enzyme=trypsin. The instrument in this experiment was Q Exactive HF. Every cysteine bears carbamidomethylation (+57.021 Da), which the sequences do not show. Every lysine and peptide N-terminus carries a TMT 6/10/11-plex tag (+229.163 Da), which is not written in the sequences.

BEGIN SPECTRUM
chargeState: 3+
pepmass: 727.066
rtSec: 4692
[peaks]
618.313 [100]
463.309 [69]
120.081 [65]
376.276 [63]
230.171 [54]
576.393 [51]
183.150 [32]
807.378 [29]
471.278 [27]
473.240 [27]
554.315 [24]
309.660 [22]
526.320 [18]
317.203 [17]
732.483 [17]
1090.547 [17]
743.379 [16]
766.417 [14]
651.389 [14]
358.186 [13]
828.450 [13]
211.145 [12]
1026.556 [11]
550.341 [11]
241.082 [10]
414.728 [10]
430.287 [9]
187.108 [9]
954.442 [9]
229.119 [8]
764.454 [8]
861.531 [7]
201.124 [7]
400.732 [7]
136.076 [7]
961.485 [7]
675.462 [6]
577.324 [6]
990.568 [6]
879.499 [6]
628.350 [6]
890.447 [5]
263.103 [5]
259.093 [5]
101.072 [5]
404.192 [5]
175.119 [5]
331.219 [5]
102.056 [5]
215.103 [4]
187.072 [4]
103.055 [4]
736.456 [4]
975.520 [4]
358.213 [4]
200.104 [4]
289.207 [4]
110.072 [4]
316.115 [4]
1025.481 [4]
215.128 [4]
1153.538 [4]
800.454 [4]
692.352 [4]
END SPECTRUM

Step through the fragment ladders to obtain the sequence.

The precursor ion (m/z 727.066, charge 3+) has a neutral mass of 2178.176 Da.

In the y series, reading runs from the C-terminus and begins at water plus a proton (19.018):
y1 376.276: +357.258 = K(+229.16)
y2 463.309: +87.033 = S
y3 576.393: +113.084 = L/I
y4 675.462: +99.069 = V
y5 732.483: +57.021 = G
y6 861.531: +129.048 = E
y7 990.568: +129.037 = E
The whole peptide (MH+) lies 1188.62 above the last y ion, matching a stretch of undetermined residues

b ladder (N-terminus first), start = proton (1.007):
b1 317.203: +316.196 = S with the terminal +229.16
b3 471.278: +154.075 = a gap that may be G + P (this step gives no order)
b4 618.313: +147.035 = M(+15.99)
b6 828.450: +210.137 = a gap that may be L/I + P (this step gives no order)
b7 975.520: +147.070 = F
b8 1090.547: +115.027 = D

Between the cleavages of b 1090.547 and y 990.568, by the precursor mass: 99.08 = V

What the steps support is S<154.075>M[Oxidation]<210.137>FDVEEGVLSK; they leave the rest open. Mass does not tell L from I, so L stands for either.

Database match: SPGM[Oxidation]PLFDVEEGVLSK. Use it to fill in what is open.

154.075 = PG (calculated 154.074)
210.137 = PL (calculated 210.137)
The peptide's calculated mass is 2178.165 Da.

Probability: 99%
Fragment assignments: 102.056 [immonium E]; 120.081 [immonium F]; 183.150 [int. PL-CO]; 187.072 [int. EG]; 187.108 [int. DV-CO]; 201.124 [int. LS]; 211.145 [int. PL]; 215.103 [int. DV]; 229.119 [int. VE]; 230.171 [intact tag]; 241.082 [int. EE-H2O]; 259.093 [int. EE]; 263.103 [int. FD]; 289.207 [a(1)]; 316.115 [int. EEG]; 317.203 [b(1)]; 358.213 [int. PLF]; 376.276 [y(1)]; 463.309 [y(2)]; 471.278 [b(3)]; 473.240 [int. PLFD]; 554.315 [b(4)-CH4SO]; 576.393 [y(3)]; 618.313 [b(4)]; 675.462 [y(4)]; 732.483 [y(5)]; 764.454 [b(6)-CH4SO]; 800.454 [a(6)]; 828.450 [b(6)]; 861.531 [y(6)]; 975.520 [b(7)]; 990.568 [y(7)]; 1090.547 [b(8)]